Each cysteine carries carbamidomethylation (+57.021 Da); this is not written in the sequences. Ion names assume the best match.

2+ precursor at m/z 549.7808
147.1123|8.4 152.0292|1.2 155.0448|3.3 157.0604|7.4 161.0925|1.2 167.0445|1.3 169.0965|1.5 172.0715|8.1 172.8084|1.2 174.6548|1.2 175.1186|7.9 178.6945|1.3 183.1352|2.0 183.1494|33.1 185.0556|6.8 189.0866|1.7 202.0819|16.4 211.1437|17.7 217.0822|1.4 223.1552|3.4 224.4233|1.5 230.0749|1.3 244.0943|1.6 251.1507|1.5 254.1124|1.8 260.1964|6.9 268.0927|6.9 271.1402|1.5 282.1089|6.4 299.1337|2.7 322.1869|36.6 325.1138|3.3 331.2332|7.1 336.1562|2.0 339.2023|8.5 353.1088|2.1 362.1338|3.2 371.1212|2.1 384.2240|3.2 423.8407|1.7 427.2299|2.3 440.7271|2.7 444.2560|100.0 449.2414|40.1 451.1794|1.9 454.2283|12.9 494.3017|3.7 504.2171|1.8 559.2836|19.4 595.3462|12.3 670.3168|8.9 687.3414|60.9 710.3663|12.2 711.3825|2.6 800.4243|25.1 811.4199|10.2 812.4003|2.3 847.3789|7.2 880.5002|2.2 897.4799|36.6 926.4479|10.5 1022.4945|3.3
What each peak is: 175.1186 is y1 +R, 444.2560 is y4 +PAT, 559.2836 is y5 +D, 687.3414 is y6 +Q, 800.4243 is y7 +L, 897.4799 is y8 +P, 449.2414 is y8^2, 202.0819 is b2 +SN, 299.1337 is b3 +P, 427.2299 is y4-17, 670.3168 is y6-17, 440.7271 is y8-17^2, 185.0556 is b2-17, 282.1089 is b3-17, 271.1402 is a3, 169.0965 is PA internal, 183.1494 is PL-28 internal, 211.1437 is PL internal, 244.0943 is QD internal, 339.2023 is PLQ internal, 454.2283 is PLQD internal
Candidates, best first:
  SNPLQDPATR [0.99]
Mods: none; Elemental formula: C45H75N15O17; Calculated monoisotopic mass: 1097.5465 Da; Precursor mass error: +0.5 ppm; Matched intensity: 68%; Bond coverage: 6 of 9; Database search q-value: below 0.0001; Protein's organism: Bdellovibrio bacteriovorus; Measured neutral mass: 1097.547 Da; Stretches of unproven order: S1-N2, P7-T9
Looks chimeric with: GNDTDTYALK [z=2] - 147.1123 is y1, 172.0715 is b2, 260.1964 is y2, 331.2332 is y3, 595.3462 is y5, 710.3663 is y6, 811.4199 is y7, 926.4479 is y8

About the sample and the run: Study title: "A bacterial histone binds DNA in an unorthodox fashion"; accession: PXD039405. Experimental condition: organism: Bdellovibrio bacteriovorus; material: cells; extract: whole cell extract; method: Q Exactive, HCD, 120 min gradient. Digestion of the proteins employed trypsin. MS/MS fragmentation: HCD.